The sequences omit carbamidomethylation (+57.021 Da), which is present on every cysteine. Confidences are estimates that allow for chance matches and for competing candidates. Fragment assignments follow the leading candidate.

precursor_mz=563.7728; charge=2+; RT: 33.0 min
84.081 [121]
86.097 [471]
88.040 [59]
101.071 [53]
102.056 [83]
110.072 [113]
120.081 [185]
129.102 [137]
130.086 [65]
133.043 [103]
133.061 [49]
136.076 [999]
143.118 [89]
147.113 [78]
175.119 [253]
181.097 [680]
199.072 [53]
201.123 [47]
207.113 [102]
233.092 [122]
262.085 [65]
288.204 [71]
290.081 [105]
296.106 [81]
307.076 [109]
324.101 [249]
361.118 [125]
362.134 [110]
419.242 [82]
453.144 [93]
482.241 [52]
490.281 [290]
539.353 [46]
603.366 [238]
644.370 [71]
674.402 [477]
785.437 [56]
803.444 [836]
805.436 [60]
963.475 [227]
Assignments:
mz,ion
86.097,immonium L/I
102.056,immonium E
133.043,immonium C(cam)
136.076,immonium Y
175.119,y1
262.085,internal CE-CO
288.204,y2
290.081,internal CE
296.106,a2
324.101,b2
361.118,internal CEA
419.242,y3
453.144,b3
482.241,y8++
490.281,y4
603.366,y5
674.402,y6
785.437,y7-H2O
803.444,y7
963.475,y8
Suggested sequence: YCEALAMLR 0.99
Formula: C48H79N13O14S2; Calculated monoisotopic mass: 1125.5311 Da; Matched intensity: 68%; Bond coverage: 8 of 8; Source protein: Aspartate--tRNA ligase, cytoplasmic (DARS1, P14868); Residues: 348-356; Species: Homo sapiens; Neutral mass: 1125.531 Da

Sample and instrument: Sample: Homo sapiens. Experimental condition: run type: fraction series; strain: Hep3B; material: cells; health: hepatocellular carcinoma; method: Q Exactive, data-dependent LC-MS/MS; fraction: fraction 9. Ions fragmented via HCD.